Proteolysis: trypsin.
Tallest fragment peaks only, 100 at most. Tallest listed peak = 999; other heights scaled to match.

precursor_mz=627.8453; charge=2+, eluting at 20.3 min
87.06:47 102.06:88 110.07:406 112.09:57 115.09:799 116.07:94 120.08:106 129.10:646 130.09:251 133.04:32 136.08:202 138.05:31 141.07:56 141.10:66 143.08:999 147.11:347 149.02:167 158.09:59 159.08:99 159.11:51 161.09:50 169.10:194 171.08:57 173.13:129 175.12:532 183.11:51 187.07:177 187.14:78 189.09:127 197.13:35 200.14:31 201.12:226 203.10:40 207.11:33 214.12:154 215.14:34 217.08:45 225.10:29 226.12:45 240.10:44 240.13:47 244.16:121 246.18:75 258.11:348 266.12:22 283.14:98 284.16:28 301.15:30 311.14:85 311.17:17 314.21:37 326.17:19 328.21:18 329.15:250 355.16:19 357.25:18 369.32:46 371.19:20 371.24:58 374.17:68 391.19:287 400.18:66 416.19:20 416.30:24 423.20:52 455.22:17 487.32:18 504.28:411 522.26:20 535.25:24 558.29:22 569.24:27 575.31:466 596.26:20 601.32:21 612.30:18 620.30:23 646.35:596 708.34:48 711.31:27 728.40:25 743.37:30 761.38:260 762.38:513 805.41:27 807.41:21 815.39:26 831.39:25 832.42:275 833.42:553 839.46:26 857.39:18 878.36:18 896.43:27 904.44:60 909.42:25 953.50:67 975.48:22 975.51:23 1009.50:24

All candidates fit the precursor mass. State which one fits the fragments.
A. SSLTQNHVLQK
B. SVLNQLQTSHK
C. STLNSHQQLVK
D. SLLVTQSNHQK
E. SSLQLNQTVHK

Best fit: C
Matches (b and y ions) = 2 for A, 1 for B, 8 for C, 4 for D and 2 for E.

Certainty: 98%
Marked peaks:
y1 147.11
y2 246.18
y4 487.32
y7 839.46
y8 953.50
b2 189.09
b8 896.43
b9 1009.50
y1-H2O 129.10
y1-NH3 130.09
y10-H2O++ 575.31
b2-H2O 171.08
b3-H2O 284.16
a2 161.09
imm N 87.06
imm H 110.07